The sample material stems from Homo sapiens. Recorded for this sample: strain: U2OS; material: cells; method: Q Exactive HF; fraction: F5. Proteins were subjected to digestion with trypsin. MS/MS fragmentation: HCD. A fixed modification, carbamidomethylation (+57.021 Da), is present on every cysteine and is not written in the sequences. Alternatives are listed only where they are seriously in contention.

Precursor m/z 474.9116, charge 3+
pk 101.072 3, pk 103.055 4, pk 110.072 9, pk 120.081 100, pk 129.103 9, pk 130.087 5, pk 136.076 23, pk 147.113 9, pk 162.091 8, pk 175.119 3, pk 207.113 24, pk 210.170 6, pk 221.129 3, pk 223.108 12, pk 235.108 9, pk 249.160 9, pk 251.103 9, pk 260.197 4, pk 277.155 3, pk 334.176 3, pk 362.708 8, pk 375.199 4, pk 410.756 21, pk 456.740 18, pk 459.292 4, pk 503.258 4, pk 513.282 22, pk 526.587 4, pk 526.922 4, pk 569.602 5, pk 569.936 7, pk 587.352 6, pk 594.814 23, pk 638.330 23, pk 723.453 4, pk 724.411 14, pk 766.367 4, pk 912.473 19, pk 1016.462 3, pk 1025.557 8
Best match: FSYLGMHQAQLK [confident]
Formula: C65H99N17O17S
Mass error: +0.3 ppm
Share of listed intensity explained: 82%
Source protein: Myocardin (MYOCD, Q8IZQ8)
Assignments:
| m/z | ion |
|---|---|
| 147.113 | y1 |
| 260.197 | y2 |
| 459.292 | y4 |
| 587.352 | y5 |
| 724.411 | y6 |
| 362.708 | y6^2 |
| 912.473 | y8 |
| 456.740 | y8^2 |
| 1025.557 | y9 |
| 513.282 | y9^2 |
| 594.814 | y10^2 |
| 638.330 | y11^2 |
| 235.108 | b2 |
| 129.103 | y1-H2O |
| 130.087 | y1-NH3 |
| 207.113 | a2 |
| 223.108 | int SY-CO |
| 249.160 | int YL-CO |
| 251.103 | int SY |
| 277.155 | int YL |
| 334.176 | int YLG |
| 101.072 | imm(Q) |
| 110.072 | imm(H) |
| 120.081 | imm(F) |
| 136.076 | imm(Y) |